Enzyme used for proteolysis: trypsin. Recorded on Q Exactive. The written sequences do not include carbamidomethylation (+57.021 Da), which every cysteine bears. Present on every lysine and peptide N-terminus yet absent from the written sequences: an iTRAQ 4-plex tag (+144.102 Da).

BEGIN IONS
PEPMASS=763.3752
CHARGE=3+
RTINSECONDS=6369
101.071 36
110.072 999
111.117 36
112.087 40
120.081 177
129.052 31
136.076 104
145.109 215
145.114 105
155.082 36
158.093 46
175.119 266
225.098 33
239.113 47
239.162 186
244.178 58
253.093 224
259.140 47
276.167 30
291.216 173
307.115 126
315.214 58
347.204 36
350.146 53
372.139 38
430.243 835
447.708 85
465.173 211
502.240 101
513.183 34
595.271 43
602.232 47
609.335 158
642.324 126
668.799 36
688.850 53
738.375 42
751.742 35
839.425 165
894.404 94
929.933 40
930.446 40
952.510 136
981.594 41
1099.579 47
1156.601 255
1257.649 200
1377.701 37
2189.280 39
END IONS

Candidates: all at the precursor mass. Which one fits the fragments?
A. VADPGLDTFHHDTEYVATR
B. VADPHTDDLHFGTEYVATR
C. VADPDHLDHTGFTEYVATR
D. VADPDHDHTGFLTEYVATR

Option D: VADPDHDHTGFLTEYVATR. The matched b and y ions number 10 for A, 10 for B, 11 for C and 19 for D.

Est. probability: 0.99
Annotation:
110.072,immonium H
112.087,immonium R-NH3
120.081,immonium F
136.076,immonium Y
145.109,tag ion
158.093,y1-NH3
175.119,y1
225.098,internal-DH-CO
239.113,internal-HT
244.178,b1
253.093,internal-DH
259.140,y2-NH3
276.167,y2
315.214,b2
347.204,y3
350.146,internal-PDH
430.243,b3
447.708,b7++
465.173,internal-DPDH
595.271,b10++
602.232,internal-PDHDH
609.335,y5
642.324,b5
668.799,b11++
688.850,y12-H2O++
738.375,y6
839.425,y7
894.404,b7
929.933,y16++
952.510,y8
1099.579,y9
1156.601,y10
1257.649,y11